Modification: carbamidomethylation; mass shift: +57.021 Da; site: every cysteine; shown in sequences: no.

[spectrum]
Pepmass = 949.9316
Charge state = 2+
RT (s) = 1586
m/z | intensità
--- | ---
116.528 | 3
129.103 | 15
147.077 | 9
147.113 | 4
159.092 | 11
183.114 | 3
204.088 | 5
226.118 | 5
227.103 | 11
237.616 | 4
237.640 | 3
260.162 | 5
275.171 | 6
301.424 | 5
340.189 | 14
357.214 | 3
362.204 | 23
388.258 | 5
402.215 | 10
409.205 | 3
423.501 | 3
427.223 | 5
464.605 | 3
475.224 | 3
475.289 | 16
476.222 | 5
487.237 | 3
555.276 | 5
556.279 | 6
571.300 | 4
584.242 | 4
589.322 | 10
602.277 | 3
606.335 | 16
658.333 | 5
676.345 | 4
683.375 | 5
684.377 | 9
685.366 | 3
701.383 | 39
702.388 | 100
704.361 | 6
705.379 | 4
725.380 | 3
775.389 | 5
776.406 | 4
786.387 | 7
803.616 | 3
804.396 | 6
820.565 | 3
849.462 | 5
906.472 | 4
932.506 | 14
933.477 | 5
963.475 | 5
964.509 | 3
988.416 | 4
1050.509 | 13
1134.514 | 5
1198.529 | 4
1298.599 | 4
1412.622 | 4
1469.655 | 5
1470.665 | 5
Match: VSGWGNTM(+15.99)SSTADSNKLQ, secure, 99%
Modified residues: oxidation on M8 | Elemental formula: C77H123N23O31S | Mass error: +0.5 ppm | Intensity explained: 19% | Bonds covered: 11 of 17 | Measured neutral mass: 1897.849 Da | Specificity: one end was not made by the enzyme | Residues the ladder does not order: V1-W4, T7-M8, S10-T11, S14-N15
Fragment annotation:
y1+ 147.077
imm W 159.092
b3-H2O+ 226.118
y2+ 260.162
y3+ 388.258
b5+ 487.237
b6-NH3+ 584.242
y5+ 589.322
y6+ 704.361
y7+ 775.389
y9+ 963.475
y10+ 1050.509
y12+ 1298.599
y13+ 1412.622
y14+ 1469.655
y14+ iso1 1470.665

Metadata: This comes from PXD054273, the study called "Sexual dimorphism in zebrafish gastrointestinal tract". Source organism: Danio rerio. Label-free proteomics of the zebrafish gastrointestinal tract to identify proteins underlying sexual dimorphism in digestion, absorption and drug metabolism. Enzymatic digestion was performed using trypsin. Acquisition: HCD on Q Exactive HF.